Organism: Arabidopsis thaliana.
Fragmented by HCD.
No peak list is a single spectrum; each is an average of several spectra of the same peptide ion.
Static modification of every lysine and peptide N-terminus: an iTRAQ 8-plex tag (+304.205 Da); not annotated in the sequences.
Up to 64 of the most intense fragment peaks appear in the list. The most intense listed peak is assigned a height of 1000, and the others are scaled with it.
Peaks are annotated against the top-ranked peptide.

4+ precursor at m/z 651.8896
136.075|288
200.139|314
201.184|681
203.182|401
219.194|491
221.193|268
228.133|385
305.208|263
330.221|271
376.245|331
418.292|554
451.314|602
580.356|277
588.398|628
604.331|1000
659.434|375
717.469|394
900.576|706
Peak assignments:
y1+ +K	451.314
y2+ +E	580.356
b1+ +I	418.292
b3+ +GL	588.398
b4+ +A	659.434
b7+ +GLA	900.576
cleaved tag	305.208
Match: IGLAGLAVMGQNLALNIAEK, probability 90%
PTMs: only the fixed ones
Molecular formula: C102[13C]14H202N30[15N]2O32S
Calculated monoisotopic mass: 2603.5294 Da
Intensity explained: 41%
Cleavages seen: 6 of 19
Order not fixed by the main ion series: G2-L3, G5-A7, V8-A18